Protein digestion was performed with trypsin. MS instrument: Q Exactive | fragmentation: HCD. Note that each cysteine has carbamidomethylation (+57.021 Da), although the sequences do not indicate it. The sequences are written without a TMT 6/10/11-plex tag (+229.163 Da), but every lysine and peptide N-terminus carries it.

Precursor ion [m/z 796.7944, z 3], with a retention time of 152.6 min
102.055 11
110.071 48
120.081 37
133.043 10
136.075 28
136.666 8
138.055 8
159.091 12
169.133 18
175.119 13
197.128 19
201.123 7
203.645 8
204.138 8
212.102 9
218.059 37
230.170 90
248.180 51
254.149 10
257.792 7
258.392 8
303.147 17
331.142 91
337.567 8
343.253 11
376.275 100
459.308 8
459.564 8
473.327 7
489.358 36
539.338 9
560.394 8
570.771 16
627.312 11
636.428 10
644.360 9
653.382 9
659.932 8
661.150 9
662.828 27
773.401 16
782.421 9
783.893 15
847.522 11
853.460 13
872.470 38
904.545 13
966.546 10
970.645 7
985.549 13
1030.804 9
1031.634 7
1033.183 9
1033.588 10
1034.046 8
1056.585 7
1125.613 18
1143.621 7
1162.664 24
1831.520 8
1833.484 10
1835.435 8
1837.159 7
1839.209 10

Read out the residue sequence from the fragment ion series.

Converting the precursor at m/z 796.7944 (3+) to neutral mass gives 2387.361 Da.

With water plus a proton (19.018) as the starting point, the y ladder from the C-terminus reads:
y1 376.275: +357.257 = K(+229.16)
y2 489.358: +113.083 = L/I
y3 636.428: +147.070 = F
y5 847.522: +211.094 = a gap that fits N + P (order open)
y6 904.545: +57.023 = G
y7 1033.588: +129.043 = E
MH+ exceeds the last y ion by 1354.78, corresponding to a gap, left open

From the N-terminus, the b series, with one proton (1.007) as its origin:
b1 343.253: +342.246 = L/I with the terminal +229.16
b3 644.360: +301.107 = a gap that fits D + W (order open)
b4 773.401: +129.041 = E
b5 872.470: +99.069 = V
b6 985.549: +113.079 = L/I
b7 1056.585: +71.036 = A
b8 1143.621: +87.036 = S

Between the cleavages of b 1143.621 and y 1033.588, by the precursor mass: 212.17 = a gap that fits L/I + V (order open)

These steps get as far as L<gap 301.107>EVLAS<gap 212.17>EG<gap 211.094>FLK, leaving the gaps open. Read L as L or I.

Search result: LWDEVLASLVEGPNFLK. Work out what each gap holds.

WD weighs 301.106, for the gap of 301.107.
LV weighs 212.152, for the gap of 212.17.
PN weighs 211.096, for the gap of 211.094.
Its calculated mass is 2387.351 Da, and the precursor gives 2387.361.

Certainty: good, 90%
Peak labels: 376.275 (y1) | 489.358 (y2) | 636.428 (y3) | 847.522 (y5) | 904.545 (y6) | 1033.588 (y7) | 343.253 (b1) | 644.360 (b3) | 773.401 (b4) | 872.470 (b5) | 985.549 (b6) | 1056.585 (b7) | 1143.621 (b8) | 1125.613 (b8-H2O) | 102.055 (Imm-E) | 120.081 (Imm-F) | 159.091 (Imm-W) | 230.170 (intact tag)